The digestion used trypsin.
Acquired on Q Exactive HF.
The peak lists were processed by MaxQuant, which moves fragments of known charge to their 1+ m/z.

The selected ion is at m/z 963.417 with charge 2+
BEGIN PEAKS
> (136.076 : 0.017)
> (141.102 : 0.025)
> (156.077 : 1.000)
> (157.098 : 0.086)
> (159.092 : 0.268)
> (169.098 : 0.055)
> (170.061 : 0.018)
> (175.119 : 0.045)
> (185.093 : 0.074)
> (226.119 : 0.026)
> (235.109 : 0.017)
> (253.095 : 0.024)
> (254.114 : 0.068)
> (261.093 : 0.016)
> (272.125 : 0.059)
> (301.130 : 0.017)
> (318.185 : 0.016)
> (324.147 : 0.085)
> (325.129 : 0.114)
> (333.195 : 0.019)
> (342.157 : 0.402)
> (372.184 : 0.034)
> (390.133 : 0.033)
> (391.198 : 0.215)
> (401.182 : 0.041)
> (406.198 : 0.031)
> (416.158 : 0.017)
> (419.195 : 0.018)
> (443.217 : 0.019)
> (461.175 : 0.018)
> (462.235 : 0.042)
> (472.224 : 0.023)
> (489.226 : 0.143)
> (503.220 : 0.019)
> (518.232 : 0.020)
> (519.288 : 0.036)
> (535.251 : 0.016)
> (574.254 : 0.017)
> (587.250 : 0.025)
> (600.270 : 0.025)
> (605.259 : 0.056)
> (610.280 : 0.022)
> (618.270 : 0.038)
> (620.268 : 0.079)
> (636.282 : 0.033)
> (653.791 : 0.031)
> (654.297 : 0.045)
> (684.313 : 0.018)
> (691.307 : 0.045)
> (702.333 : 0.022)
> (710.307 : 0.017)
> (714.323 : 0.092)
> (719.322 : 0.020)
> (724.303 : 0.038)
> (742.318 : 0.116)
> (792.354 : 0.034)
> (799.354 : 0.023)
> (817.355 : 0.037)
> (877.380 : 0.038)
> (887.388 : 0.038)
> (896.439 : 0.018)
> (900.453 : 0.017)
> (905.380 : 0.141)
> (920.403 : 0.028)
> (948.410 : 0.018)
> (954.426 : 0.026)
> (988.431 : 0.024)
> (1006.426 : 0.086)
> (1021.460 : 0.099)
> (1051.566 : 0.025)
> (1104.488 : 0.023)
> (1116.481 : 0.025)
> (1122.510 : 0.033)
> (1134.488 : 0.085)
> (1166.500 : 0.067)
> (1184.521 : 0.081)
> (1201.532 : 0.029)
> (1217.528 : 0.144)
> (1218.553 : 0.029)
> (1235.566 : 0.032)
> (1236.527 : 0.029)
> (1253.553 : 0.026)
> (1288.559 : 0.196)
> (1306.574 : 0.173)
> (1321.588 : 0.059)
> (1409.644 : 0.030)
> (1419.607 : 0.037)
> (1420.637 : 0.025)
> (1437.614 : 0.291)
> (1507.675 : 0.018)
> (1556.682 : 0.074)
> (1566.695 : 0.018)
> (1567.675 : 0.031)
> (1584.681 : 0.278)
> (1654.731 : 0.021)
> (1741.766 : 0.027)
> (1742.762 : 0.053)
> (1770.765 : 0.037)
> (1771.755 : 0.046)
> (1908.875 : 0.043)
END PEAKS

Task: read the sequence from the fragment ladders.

Converting the precursor at m/z 963.417 (2+) to neutral mass gives 1924.819 Da.

y-ion ladder, read starting at the C-terminus, from H2O plus a proton (19.018):
y1 156.077: +137.059 = H
y2 342.157: +186.080 = W
y3 489.226: +147.069 = F
y4 620.268: +131.042 = M
y5 691.307: +71.039 = A
y6 792.354: +101.047 = T
y7 920.403: +128.049 = Q
y8 1021.460: +101.057 = T
y9 1184.521: +163.061 = Y
y10 1321.588: +137.067 = H
y? 1654.731: +333.143 = a gap that may be F + W (this step gives no order)
Taking the last y ion from MH+ leaves 271.10 = a stretch that the mass alone does not identify

Reading from the N-terminal end, the b series starts at a proton (1.007):
b2 185.093: +184.086 = a gap that may be P + S (this step gives no order)
b3 272.125: +87.032 = S
b4 419.195: +147.070 = F
b? 605.259: +186.064 = a gap that may be W, or A + D, or E + G (this step gives no order)
b? 742.318: +137.059 = H
b? 905.380: +163.062 = Y
b? 1006.426: +101.046 = T
b? 1134.488: +128.062 = Q
b? 1306.574: +172.086 = a gap that may be A + T (this step gives no order)
b? 1437.614: +131.040 = M
b? 1584.681: +147.067 = F
b? 1770.765: +186.084 = W
Going from the last b ion to the whole peptide (MH+ minus water): 137.05 = H

These steps get as far as [gap 184.086]SF[gap 186.064]HYTQTAMFWH, leaving the gaps open.

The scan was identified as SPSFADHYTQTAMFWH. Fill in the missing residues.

The gap of 184.086 is SP, calculated 184.085.
The gap of 186.064 is AD, calculated 186.064.
Total: 1924.820 Da calculated, 1924.819 Da from the precursor.

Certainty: 0.99
What each peak is:
136.076,immonium Y
156.077,y1
157.098,a2
159.092,immonium W
185.093,b2
235.109,int(SF)
253.095,int(DH)
254.114,b3-H2O
272.125,b3
301.130,int(HY)
324.147,y2-H2O
342.157,y2
391.198,a4
401.182,b4-H2O
416.158,int(DHY)
419.195,b4
472.224,b5-H2O
489.226,y3
587.250,b6-H2O
605.259,b6
618.270,b11++
620.268,y4
653.791,b12++
654.297,b12++ isotope
691.307,y5
710.307,b13-H2O++
714.323,a7
724.303,b7-H2O
742.318,b7
792.354,y6
877.380,b15-NH3++
905.380,b8
920.403,y7
1006.426,b9
1021.460,y8
1116.481,b10-H2O
1134.488,b10
1184.521,y9
1217.528,b11-H2O
1288.559,b12-H2O
1306.574,b12
1321.588,y10
1419.607,b13-H2O
1437.614,b13
1556.682,a14
1584.681,b14
1654.731,y13
1742.762,a15
1770.765,b15
1771.755,b15 isotope